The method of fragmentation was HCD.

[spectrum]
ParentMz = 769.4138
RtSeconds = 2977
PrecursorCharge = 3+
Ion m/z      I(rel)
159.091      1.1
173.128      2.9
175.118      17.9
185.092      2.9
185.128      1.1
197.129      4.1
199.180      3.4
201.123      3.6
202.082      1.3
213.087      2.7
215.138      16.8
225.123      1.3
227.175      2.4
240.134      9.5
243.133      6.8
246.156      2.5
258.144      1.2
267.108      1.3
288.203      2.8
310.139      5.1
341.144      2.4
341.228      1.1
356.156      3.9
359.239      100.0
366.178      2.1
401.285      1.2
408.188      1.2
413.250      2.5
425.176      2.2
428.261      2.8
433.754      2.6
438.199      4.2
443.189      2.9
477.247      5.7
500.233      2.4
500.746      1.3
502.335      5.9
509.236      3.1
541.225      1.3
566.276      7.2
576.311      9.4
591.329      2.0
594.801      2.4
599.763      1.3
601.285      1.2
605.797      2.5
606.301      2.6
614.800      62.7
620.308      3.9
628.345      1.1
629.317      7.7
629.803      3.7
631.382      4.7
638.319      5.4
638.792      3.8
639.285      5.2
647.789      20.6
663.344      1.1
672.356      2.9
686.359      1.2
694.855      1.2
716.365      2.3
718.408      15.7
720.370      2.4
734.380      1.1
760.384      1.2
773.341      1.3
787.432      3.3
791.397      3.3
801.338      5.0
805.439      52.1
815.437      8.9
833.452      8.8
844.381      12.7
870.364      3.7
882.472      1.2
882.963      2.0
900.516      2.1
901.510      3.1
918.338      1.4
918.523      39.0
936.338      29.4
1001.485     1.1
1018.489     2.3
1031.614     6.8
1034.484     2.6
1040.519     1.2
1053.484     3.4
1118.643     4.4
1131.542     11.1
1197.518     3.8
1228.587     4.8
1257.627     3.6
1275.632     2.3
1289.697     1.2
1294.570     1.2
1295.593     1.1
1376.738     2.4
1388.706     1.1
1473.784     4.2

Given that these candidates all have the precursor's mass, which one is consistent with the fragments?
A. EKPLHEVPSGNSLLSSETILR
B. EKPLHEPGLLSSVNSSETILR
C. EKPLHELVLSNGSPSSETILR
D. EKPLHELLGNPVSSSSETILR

Candidate A, EKPLHEVPSGNSLLSSETILR. A count of matched b and y ions gives 21 for A, 9 for B, 9 for C and 9 for D.

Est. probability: 99%
Matched peaks: 175.12 y1, 240.13 b2-H2O, 258.14 b2, 288.20 y2, 356.16 internal PSGN, 366.18 internal HEV, 401.29 y3, 443.19 internal PSGNS, 477.25 internal PLHE, 502.34 y4, 576.31 internal PLHEV, 594.80 b11++, 629.32 b12-H2O++, 629.80 b12-NH3++, 631.38 y5, 638.32 b12++, 694.86 b13++, 716.37 b6-H2O, 718.41 y6, 734.38 b6, 787.43 y7-H2O, 805.44 y7, 815.44 b7-H2O, 833.45 b7, 900.52 y8-H2O, 901.51 y8-NH3, 918.52 y8, 1031.61 y9, 1118.64 y10, 1257.63 b12-H2O, 1275.63 b12, 1289.70 y12, 1376.74 y13, 1388.71 b13, 1473.78 y14